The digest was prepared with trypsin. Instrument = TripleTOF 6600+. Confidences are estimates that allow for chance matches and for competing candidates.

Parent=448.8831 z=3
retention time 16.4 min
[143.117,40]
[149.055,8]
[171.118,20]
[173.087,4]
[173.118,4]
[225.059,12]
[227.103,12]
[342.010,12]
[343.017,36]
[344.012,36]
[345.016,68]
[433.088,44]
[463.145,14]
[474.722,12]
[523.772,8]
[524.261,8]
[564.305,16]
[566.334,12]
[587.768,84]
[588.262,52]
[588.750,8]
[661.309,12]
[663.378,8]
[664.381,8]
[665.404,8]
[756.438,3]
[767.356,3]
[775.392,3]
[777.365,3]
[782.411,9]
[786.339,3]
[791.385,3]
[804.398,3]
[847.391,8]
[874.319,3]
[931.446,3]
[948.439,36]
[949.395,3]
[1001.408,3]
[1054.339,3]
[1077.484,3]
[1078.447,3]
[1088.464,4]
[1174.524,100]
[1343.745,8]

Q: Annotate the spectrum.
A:
  661.309 y(4)
  948.439 y(7) +TGE
  474.722 y(7)^2
  1077.484 y(8) +E
  1174.524 y(9) +P
  587.768 y(9)^2
  847.391 b(8)
  143.117 a(2)

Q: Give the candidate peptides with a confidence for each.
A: GLPETGEYHWR (confidence 99%)